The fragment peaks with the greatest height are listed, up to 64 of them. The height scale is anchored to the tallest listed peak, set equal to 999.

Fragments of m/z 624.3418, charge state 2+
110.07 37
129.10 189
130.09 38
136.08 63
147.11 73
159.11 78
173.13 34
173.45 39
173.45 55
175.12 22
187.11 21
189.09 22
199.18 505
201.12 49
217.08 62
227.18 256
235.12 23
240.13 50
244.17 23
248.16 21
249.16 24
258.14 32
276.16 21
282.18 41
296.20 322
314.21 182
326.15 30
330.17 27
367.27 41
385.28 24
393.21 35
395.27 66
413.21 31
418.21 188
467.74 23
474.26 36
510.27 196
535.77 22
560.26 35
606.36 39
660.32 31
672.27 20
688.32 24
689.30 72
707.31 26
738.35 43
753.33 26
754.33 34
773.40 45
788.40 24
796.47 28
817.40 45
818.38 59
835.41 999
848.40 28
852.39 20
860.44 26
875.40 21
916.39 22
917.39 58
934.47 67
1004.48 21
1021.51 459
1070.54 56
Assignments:
y1	147.11
y2	276.16
y3	413.21
y4	510.27
y6	738.35
y7	835.41
y7²⁺	418.21
y8	934.47
y8²⁺	467.74
y9	1021.51
b2	227.18
b3	314.21
y1-H2O	129.10
y1-NH3	130.09
y2-H2O	258.14
y7-H2O	817.40
y7-NH3	818.38
y9-NH3	1004.48
b3-H2O	296.20
b4-H2O	395.27
b6-H2O	606.36
a2	199.18
SV-CO internal	159.11
IS-CO internal	173.13
SV internal	187.11
IS internal	201.12
PH internal	235.12
PNN internal	326.15
PNNPH internal	560.26
PNNPHE internal	689.30
immonium H	110.07
Proposed sequence: LISVPNNPHEK [99%]
Molecular formula: C55H90N16O17; Calculated mass: 1246.6670 Da; Bond coverage: 8 of 10; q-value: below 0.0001; Taxon: Sulfurospirillum multivorans; Residues whose order the peaks leave open: none

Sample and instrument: Organisms in this study: Sulfurospirillum multivorans and Sulfurospirillum cavolei NBRC 109482. Sample details: material: cells; extract: crude extract, short SDS gel cleanup. The proteins had been digested by trypsin. The spectra come from Orbitrap Fusion, and fragmentation was by HCD.